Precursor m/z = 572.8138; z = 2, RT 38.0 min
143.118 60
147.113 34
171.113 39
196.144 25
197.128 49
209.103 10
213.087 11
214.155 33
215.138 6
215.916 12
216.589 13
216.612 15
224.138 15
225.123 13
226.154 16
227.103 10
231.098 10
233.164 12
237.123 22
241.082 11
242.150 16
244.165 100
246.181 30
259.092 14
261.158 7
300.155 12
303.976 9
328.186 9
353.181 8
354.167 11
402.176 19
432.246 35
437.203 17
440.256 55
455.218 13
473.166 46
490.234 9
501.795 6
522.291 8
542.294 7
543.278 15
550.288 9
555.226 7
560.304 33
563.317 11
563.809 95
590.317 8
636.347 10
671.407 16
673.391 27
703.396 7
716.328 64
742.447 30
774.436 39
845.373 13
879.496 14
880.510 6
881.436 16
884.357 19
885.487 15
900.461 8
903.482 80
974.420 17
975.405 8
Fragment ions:
y1 147.113
y2 246.181
y4 432.246
y5 560.304
y6 673.391
y7 774.436
y8 903.482
b2 242.150
y5-H2O 542.294
y5-NH3 543.278
b2-H2O 224.138
b2-NH3 225.123
b3-H2O 353.181
b3-NH3 354.167
b4-NH3 455.218
b8-H2O 881.436
a2 214.155
p-H2O²⁺ 563.809
Assignment: QIETLQGEVK (almost certain)
Modified residues: none
Chemical formula: C49H85N13O18
Theoretical neutral mass: 1143.6136 Da
Error: -0.4 ppm
Bonds covered: 7 of 9
Precursor neutral mass: 1143.613 Da
Another precursor seems to contribute: GLEEPEMDPK (2+, m/z 572.76): b2 171.113, y2 244.165, b3 300.155, y4 490.234, y6 716.328, y7 845.373, y8 974.420

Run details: Taxonomy: Bos taurus. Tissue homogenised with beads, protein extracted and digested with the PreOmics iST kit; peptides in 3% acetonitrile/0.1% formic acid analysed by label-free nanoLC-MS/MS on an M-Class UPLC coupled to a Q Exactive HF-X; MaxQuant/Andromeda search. Recorded for this sample: material: hypothalamic arcuate nucleus. The digest was prepared with trypsin. For these spectra the fragmentation method was HCD.